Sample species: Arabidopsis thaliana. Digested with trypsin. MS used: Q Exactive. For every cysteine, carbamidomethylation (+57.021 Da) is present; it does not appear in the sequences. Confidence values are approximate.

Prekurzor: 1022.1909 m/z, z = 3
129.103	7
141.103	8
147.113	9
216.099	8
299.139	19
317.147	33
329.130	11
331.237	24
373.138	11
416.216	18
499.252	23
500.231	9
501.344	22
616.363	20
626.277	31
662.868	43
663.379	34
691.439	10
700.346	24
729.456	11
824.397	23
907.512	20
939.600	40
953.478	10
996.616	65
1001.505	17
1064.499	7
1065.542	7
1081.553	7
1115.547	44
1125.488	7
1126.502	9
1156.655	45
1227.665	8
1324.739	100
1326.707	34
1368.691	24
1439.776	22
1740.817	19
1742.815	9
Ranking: {"TSQVTVTFHNPGVQEDPACGPLLDAVAIK": 0.99}
PTMs: only the fixed ones; Calculated mass: 3063.5335 Da; Precursor mass error: +5.7 ppm; Intensity explained: 79%; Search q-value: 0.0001; Measured neutral mass: 3063.551 Da
Fragment matches: 147.113 y1, 331.237 y3, 501.344 y5, 616.363 y6, 729.456 y7, 939.600 y9, 996.616 y10, 1156.655 y11, 1227.665 y12, 1324.739 y13, 662.868 y13++, 1439.776 y14, 317.147 b3, 416.216 b4, 1001.505 b9, 1115.547 b10, 1368.691 b13, 1740.817 b16, 129.103 y1-H2O, 299.139 b3-H2O, 499.252 b5-H2O, 500.231 b5-NH3, 700.346 b7-NH3, 216.099 int SQ, 329.130 int PAC, 373.138 int QED, 626.277 int PGVQED